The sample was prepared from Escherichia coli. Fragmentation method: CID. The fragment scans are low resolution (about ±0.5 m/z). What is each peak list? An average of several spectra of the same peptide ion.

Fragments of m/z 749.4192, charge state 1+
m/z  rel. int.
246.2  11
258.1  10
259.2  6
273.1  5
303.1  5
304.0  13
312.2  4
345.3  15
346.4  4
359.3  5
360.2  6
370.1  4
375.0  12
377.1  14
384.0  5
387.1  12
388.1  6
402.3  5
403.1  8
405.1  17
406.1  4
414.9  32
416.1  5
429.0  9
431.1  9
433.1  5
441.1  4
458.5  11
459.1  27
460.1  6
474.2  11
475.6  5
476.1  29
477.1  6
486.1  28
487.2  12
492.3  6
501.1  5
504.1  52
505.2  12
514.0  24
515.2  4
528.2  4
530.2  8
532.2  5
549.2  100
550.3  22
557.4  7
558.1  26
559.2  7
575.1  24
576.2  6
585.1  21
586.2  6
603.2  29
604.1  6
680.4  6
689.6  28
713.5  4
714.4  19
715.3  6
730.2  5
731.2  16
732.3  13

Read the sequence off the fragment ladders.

The precursor is at m/z 749.4192, its charge is 1+, and its neutral mass is 748.412 Da.

Here is the y series, read from the C-terminus and starting from water plus a proton (19.018):
y2 246.2: +227.2 = possibly A + R, or K/Q + V, or L/I + N (order not shown)
y3 345.3: +99.1 = V
y5 549.2: +203.9 = possibly C + T, or F + G, or G + M(+15.99) (order not shown)
From the end of the y ladder to the whole peptide (MH+): 200.2 = possibly A + E, or C + P, or L/I + S, or T + V (order not shown)

b ladder as read from the N-terminus, with a proton (1.007) as the base:
b? 258.1: +257.1 = possibly A + W, or E + K/Q, or R + T (order not shown)
b? 405.1: +147.0 = F
b? 504.1: +99.0 = V
b? 603.2: +99.1 = V
Between the last b ion and the whole peptide (MH+ - H2O): 128.2 = K/Q

Joining the ladders at b 258.1 and y 549.2: 56.9 = G

Reading, N- to C-terminus: <200.2>GFVV(K/Q) (unresolved stretches are given as masses).

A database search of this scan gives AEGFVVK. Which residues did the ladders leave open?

Gap 200.2 -> AE (200.080)
Its calculated mass is 748.412 Da, and the precursor gives 748.412.

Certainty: near certain
Assignments:
y(2) 246.2
b(3) 258.1
y(3) 345.3
a(4) 377.1
b(4)-H2O 387.1
b(4) 405.1
b(4) isotope 406.1
a(5) 476.1
b(5)-H2O 486.1
b(5)-H2O isotope 487.2
b(5) 504.1
b(5) isotope 505.2
y(5) 549.2
y(5) isotope 550.3
b(6)-H2O 585.1
b(6)-H2O isotope 586.2
b(6) 603.2
b(6) isotope 604.1